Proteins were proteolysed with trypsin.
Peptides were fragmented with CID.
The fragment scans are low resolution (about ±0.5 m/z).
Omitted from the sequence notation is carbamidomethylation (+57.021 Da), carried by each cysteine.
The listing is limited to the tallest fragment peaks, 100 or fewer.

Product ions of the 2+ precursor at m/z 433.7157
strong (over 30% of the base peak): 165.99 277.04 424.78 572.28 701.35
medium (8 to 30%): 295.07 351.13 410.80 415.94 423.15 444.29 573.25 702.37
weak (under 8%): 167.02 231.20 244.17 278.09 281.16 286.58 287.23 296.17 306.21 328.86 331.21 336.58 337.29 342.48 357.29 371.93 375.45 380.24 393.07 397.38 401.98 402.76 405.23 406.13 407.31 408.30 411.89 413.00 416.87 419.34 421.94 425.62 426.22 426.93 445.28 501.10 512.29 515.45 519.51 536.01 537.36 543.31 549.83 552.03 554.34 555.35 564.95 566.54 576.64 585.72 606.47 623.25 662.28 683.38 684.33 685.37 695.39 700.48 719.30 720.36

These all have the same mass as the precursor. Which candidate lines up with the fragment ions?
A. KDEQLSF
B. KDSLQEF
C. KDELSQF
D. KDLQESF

Select B (KDSLQEF).

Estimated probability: 98%
Identified fragments: y1 165.99 | y2 295.07 | y3 423.15 | y5 623.25 | b2 244.17 | b3 331.21 | b4 444.29 | b5 572.28 | b6 701.35 | b6^2 351.13 | y3-H2O 405.23 | y3-NH3 406.13 | b4-H2O 426.22 | b5-H2O 554.34 | b5-NH3 555.35 | b6-H2O 683.38 | b6-NH3 684.33 | parent-H2O^2 424.78 | b4 13C 445.28 | b5 13C 573.25 | b6-NH3 13C 685.37 | b6 13C 702.37